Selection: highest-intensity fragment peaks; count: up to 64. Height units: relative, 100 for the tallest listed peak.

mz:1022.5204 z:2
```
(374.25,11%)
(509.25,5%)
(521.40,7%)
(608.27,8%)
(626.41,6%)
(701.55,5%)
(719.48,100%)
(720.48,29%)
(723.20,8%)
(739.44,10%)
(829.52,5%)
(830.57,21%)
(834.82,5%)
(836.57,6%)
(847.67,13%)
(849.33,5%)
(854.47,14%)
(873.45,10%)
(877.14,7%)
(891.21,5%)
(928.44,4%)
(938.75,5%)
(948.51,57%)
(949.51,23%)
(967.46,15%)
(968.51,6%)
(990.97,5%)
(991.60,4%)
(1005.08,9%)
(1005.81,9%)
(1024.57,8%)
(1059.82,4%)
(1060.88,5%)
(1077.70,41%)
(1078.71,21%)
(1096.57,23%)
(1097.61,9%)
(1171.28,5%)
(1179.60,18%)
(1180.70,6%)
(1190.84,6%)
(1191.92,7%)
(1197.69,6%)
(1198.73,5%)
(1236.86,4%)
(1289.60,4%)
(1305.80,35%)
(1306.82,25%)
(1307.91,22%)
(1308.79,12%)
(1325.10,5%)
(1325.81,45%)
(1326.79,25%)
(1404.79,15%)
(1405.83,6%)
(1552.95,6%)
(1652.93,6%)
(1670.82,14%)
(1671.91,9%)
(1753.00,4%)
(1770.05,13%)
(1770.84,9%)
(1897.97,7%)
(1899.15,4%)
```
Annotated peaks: 374.25 = y3, 521.40 = y4, 701.55 = y6-H2O, 719.48 = y6, 720.48 = y6 M+1, 739.44 = b6, 829.52 = y7-H2O, 830.57 = y7-NH3, 836.57 = b7-H2O, 847.67 = y7, 854.47 = b7, 948.51 = y8, 967.46 = b8, 968.51 = b8 M+1, 1059.82 = y9-H2O, 1077.70 = y9, 1078.71 = y9 M+1, 1096.57 = b9, 1097.61 = b9 M+1, 1179.60 = b10-H2O, 1180.70 = b10-H2O M+1, 1190.84 = y10, 1197.69 = b10, 1198.73 = b10 M+1, 1305.80 = y11, 1306.82 = y11 M+1, 1325.81 = b11, 1326.79 = b11 M+1, 1404.79 = y12, 1652.93 = b14-H2O, 1670.82 = b14, 1671.91 = b14 M+1, 1753.00 = b15-NH3, 1770.05 = b15, 1897.97 = b16, 1899.15 = b16 M+1
Assignment: ISYEFVDLETQPTFVQK
Probability: 99%
Molecular formula: C95H142N20O30
Error: +3.0 ppm
Intensity explained: 75%
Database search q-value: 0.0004
Order not shown by the fragments: I1-F5, P12-T13

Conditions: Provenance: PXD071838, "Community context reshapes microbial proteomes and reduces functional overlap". For digestion, trypsin was used. Spectra were acquired by CID fragmentation. Fragment tolerance: 0.5 m/z.